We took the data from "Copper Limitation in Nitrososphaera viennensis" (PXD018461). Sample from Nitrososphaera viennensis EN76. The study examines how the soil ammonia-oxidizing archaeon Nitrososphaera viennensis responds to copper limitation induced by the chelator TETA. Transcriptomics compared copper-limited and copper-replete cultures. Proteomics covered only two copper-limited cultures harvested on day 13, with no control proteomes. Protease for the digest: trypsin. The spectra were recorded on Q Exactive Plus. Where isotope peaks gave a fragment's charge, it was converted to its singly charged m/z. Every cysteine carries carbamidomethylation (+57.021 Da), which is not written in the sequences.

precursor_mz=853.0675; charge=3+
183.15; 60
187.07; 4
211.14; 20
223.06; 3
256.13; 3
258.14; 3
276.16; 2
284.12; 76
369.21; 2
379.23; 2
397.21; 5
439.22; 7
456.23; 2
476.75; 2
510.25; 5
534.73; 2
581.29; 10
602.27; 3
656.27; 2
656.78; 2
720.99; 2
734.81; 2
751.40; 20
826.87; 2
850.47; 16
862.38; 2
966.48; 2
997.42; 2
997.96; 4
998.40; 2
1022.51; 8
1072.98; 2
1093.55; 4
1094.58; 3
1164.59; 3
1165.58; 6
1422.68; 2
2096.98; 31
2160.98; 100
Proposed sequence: DAPLPASM[Oxidation]QAHEEAAGDVGLAAYEK - very high, 99%
Chemical formula: C109H169N29O40S | Explained intensity: 89% | Organism: Nitrososphaera viennensis | Precursor neutral mass: 2556.181 Da | Stretches of unproven order: D1-A2, P5-H11, G16-D17, G19-L20, E24-K25
Assigned peaks: 183.15 -> int(PL-CO), 187.07 -> b_2, 211.14 -> int(PL), 256.13 -> a_3, 258.14 -> y_2-H2O, 276.16 -> y_2, 284.12 -> b_3, 369.21 -> a_4, 379.23 -> int(APLP), 397.21 -> b_4, 439.22 -> y_3, 510.25 -> y_4, 581.29 -> y_5, 751.40 -> y_7, 850.47 -> y_8, 1022.51 -> y_10, 1093.55 -> y_11, 1164.59 -> y_12, 1422.68 -> y_14, 2096.98 -> y_21-CH4SO, 2160.98 -> y_21